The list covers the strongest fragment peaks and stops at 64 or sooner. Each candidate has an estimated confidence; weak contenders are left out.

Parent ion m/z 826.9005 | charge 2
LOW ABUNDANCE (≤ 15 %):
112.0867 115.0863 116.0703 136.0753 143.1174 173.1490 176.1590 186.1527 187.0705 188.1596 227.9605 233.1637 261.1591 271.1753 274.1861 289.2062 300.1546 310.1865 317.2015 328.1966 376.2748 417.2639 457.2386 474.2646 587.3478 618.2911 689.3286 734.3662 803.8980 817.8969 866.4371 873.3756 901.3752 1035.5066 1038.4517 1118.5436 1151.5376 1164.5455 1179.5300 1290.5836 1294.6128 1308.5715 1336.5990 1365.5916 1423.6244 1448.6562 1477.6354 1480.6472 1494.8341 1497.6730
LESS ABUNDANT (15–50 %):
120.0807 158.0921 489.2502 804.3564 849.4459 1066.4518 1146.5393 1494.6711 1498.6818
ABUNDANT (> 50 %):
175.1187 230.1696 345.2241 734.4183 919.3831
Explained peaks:
imm. R-NH3 112.09
imm. F 120.08
y1-NH3 158.09
y1 175.12
int AD 187.07
whole tag 230.17
int FI-CO 233.16
int FI 261.16
y2-NH3 271.18
a1 289.21
int IEG 300.15
b1 317.20
y3-NH3 328.20
y3 345.22
y4-NH3 457.24
y4 474.26
b3 489.25
y5 587.35
b4 618.29
b5 689.33
y6 734.42
b6 804.36
prec-H2O++ 817.90
y7 849.45
b7-H2O 901.38
b7 919.38
y9 1035.51
a8 1038.45
b8 1066.45
y10-H2O 1146.54
a9 1151.54
y10 1164.55
b9 1179.53
b10 1308.57
y12 1336.60
b11 1365.59
Leading candidate: (tmt)-SGDT(fo)ADDFIEGLR
Est. probability: 90%
PTMs: a TMT 6/10/11-plex tag on the N-terminus and formylation on T4 | Elemental formula: C67[13C]4H110N17[15N]O27 | Precursor error: -1.7 ppm | Matched intensity: 76% | From protein: Myosin-2 essential light chain (Mlc-c, P54357) | Position in protein: 78-90 | Organism: Drosophila melanogaster | Order not shown by the fragments: G2-D3

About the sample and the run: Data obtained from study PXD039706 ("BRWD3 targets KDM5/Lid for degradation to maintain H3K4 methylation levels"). Organism(s): Drosophila melanogaster. Sample details: material: embryos; time: 18-24 h after egg laying; extract: anti-HA immunoprecipitation; mixed conditions: BRWD3-HA IP and Oregon-R control IP, 3 replicates each. Proteins were digested with trypsin. Setup: Orbitrap Fusion, HCD.